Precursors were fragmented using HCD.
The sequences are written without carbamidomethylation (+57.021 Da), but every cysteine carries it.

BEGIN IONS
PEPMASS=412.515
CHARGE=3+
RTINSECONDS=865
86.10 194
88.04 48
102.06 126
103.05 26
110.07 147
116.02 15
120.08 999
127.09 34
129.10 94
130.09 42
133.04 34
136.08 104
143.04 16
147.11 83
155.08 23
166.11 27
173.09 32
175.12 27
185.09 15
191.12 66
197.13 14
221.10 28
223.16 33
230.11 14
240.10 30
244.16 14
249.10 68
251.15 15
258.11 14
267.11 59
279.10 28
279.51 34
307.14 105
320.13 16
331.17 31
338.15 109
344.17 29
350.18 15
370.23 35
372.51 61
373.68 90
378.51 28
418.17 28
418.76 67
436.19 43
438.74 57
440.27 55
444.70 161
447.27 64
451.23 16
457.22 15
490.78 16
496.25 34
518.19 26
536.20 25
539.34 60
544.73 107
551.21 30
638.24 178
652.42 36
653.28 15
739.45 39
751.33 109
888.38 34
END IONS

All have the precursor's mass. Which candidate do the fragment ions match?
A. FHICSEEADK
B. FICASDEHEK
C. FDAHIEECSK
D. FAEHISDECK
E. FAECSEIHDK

The answer is D.

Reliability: 0.99
Peak labels:
m/z 147.11: y1 +K
m/z 307.14: y2 +C
m/z 436.19: y3 +E
m/z 551.21: y4 +D
m/z 638.24: y5 +S
m/z 751.33: y6 +I
m/z 888.38: y7 +H
m/z 444.70: y7²⁺
m/z 544.73: y9²⁺ +AE
m/z 129.10: y1-H2O
m/z 130.09: y1-NH3
m/z 418.17: y3-H2O
m/z 267.11: y4-H2O²⁺
m/z 191.12: a2
m/z 223.16: int(HI-CO)
m/z 251.15: int(HI)
m/z 320.13: int(AEH-H2O)
m/z 338.15: int(AEH)
m/z 451.23: int(AEHI)
m/z 86.10: imm(L/I)
m/z 88.04: imm(D)
m/z 102.06: imm(E)
m/z 110.07: imm(H)
m/z 120.08: imm(F)
m/z 133.04: imm(C(cam))